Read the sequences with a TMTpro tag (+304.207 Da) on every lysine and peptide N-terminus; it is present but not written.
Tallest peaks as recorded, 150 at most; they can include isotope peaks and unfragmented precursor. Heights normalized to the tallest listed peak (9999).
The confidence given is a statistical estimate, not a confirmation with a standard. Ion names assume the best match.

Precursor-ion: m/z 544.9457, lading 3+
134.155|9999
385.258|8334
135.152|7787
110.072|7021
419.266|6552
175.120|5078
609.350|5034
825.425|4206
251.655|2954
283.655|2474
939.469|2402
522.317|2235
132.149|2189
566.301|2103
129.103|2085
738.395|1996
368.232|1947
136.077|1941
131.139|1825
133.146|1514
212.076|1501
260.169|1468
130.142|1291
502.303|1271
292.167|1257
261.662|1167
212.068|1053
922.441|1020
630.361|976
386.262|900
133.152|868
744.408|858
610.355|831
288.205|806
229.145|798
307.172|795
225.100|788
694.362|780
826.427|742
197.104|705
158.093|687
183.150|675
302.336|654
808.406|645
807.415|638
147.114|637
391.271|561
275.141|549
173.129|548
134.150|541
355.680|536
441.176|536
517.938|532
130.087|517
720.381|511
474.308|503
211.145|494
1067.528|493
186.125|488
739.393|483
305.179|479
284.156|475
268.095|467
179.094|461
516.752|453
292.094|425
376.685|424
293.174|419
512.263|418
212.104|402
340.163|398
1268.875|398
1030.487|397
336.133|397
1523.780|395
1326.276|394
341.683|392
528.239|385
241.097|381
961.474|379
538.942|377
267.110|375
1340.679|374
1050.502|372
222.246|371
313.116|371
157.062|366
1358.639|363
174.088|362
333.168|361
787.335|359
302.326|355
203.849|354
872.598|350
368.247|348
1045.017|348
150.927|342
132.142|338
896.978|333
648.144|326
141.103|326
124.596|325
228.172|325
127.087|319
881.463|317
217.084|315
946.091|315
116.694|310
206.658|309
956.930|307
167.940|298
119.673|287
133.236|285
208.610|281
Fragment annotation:
134.155: tag reporter
385.258: y3
135.152: tag reporter
110.072: H immonium
175.120: y1
609.350: y5
825.425: y7
939.469: y8
522.317: y4
132.149: tag reporter
566.301: b2
738.395: y6
368.232: y3-17
131.139: tag reporter
133.146: tag reporter
130.142: tag reporter
261.662: y4^2
922.441: y8-17
630.361: b3-64
386.262: y3 iso1
133.152: tag reporter
610.355: y5 iso1
288.205: y2
225.100: int(SH)
694.362: b3
826.427: y7 iso1
197.104: int(SH-28)
158.093: y1-17
183.150: int(PL-28)
808.406: b4
807.415: y7-18
134.150: tag reporter
441.176: int(SESH)
720.381: y6-18
211.145: int(PL)
1067.528: y9
739.393: y6 iso1
305.179: y5^2
538.942: p-18^3
1050.502: y9-17
132.142: tag reporter
217.084: int(SE)
Proposed sequence: NM(ox)QNSESHPLR
P(correct): 0.99
Precursor mass error: +8.7 ppm | Matched intensity: 63% | Cleavages seen: 9 of 10 | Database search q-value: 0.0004 | Protein: Receptor-type tyrosine-protein phosphatase eta (Ptprj, Q64455) | Position in protein: 1087-1097

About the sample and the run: The sample is from Mus musculus. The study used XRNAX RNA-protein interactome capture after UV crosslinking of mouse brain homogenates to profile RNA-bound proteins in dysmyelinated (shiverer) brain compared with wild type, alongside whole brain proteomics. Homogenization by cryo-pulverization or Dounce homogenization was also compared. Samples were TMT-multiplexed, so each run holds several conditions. The sample: material: whole brain. Cleavage enzyme: trypsin. Fragmentation was carried out by HCD, with Q Exactive HF-X as the instrument.